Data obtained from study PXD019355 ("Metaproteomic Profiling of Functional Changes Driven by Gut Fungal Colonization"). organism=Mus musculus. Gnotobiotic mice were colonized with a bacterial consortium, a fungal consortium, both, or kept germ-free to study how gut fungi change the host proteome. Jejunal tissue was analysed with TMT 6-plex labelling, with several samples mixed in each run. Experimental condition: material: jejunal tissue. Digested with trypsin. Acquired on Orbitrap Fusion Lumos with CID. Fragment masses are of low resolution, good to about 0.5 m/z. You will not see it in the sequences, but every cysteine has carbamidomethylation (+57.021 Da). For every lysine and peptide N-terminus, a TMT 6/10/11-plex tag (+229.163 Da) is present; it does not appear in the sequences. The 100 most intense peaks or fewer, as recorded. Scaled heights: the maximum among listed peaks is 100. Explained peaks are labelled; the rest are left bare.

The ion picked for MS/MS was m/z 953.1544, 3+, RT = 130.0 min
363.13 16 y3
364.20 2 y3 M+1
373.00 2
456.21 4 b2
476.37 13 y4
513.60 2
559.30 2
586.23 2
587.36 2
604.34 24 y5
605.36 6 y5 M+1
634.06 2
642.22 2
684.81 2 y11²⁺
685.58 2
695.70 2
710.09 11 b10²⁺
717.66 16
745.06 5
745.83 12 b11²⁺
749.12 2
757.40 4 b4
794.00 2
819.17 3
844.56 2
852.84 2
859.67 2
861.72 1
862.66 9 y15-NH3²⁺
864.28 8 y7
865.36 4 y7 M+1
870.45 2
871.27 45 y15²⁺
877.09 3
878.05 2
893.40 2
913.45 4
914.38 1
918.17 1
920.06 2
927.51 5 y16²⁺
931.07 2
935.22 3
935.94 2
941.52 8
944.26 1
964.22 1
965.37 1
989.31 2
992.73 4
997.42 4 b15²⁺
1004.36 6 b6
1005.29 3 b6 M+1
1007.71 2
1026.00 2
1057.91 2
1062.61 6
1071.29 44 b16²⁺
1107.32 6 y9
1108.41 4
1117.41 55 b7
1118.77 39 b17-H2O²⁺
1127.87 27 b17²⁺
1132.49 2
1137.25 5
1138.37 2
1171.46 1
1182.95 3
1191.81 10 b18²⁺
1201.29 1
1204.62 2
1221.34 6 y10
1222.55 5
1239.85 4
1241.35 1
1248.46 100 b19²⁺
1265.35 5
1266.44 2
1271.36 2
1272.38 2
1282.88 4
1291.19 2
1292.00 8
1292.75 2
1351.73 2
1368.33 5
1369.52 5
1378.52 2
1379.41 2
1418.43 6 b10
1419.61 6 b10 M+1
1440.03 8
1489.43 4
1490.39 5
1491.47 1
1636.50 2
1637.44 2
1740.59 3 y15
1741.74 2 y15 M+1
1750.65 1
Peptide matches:
1) LIWDSCLPGFAFNDQFIQISTR: very high
Molecular formula: C129[13C]4H198N31[15N]O36S | Theoretical neutral mass: 2856.4472 Da | Precursor error: -2.0 ppm | Intensity explained: 70% | Bonds covered: 13 of 21 | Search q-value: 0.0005 | From protein: Sucrase-isomaltase, intestinal (Sis, F8VQM5) | Protein's organism: Mus musculus | Precursor neutral mass: 2856.441 Da